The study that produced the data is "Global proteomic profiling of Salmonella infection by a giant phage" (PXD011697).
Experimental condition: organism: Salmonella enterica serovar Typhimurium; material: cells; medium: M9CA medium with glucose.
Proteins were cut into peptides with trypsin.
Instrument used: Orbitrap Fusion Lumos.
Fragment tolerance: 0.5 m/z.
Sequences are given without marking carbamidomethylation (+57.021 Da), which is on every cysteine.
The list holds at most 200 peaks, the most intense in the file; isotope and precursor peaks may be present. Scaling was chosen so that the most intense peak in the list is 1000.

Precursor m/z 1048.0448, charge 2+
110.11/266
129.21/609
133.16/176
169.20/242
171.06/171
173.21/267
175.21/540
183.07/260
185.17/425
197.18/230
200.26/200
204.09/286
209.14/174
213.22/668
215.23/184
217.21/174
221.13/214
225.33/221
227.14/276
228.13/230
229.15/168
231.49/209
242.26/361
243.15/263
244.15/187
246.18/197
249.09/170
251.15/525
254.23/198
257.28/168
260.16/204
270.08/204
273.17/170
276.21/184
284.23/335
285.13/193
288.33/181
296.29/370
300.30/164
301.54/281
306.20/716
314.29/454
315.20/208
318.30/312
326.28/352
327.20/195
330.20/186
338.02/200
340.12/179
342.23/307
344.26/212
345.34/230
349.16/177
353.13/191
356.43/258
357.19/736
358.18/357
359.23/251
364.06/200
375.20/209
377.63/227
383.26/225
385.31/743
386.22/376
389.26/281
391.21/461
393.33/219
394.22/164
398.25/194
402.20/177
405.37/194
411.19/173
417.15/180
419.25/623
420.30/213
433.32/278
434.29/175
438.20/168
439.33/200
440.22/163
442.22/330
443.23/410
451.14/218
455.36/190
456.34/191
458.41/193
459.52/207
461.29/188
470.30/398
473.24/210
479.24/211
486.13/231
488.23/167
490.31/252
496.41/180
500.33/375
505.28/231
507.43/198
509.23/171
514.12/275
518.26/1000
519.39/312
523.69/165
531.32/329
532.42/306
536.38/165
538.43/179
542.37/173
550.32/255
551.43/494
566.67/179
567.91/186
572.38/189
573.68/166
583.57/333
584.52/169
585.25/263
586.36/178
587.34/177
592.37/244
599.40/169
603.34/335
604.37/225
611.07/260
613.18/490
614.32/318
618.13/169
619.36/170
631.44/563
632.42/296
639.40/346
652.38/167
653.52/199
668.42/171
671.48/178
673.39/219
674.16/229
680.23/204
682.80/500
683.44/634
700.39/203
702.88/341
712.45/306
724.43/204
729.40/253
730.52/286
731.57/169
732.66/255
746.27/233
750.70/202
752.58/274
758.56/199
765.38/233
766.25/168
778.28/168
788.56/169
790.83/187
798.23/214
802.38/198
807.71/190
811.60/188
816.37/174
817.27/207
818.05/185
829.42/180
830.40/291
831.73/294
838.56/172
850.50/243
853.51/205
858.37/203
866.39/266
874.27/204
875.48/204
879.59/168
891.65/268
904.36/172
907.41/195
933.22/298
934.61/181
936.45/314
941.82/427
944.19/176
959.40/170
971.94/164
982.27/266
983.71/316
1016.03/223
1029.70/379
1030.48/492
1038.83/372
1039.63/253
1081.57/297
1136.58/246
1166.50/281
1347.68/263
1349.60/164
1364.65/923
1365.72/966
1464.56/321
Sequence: unknown
Neutral mass: 2094.075 Da